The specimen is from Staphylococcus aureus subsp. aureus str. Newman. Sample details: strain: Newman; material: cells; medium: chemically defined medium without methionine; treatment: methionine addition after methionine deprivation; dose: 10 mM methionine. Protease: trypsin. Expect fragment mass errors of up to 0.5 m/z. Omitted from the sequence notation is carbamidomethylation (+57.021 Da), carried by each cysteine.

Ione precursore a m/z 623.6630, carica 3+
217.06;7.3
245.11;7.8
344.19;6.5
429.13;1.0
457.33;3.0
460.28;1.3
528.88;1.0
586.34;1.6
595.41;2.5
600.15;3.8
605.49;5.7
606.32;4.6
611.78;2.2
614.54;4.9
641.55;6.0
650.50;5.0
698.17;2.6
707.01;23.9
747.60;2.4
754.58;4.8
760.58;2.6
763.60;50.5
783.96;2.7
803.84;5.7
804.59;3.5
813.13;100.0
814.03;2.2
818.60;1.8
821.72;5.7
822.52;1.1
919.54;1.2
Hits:
1. (+26.02)-AFVILQDHTAGDDTLVK [very likely, 85%]
Calculated mass: 1867.9680 Da
Precursor error: -0.4 ppm
Explained intensity: 75%
Cleavages seen: 6 of 16
Protein match: Putative long chain fatty acid-CoA ligase VraA (NWMN_2506, A0A0H3KAL4)
Measured neutral mass: 1867.967 Da
Order not fixed by the main ion series: A1-F2, Q6-H8, T9-D13, T14-K17
Marked peaks: {"813.13": "y15^2", "763.60": "y14^2", "707.01": "y13^2", "245.11": "b2", "217.06": "a2", "344.19": "b3", "650.50": "y12^2", "457.33": "b4", "460.28": "y4", "919.54": "y9"}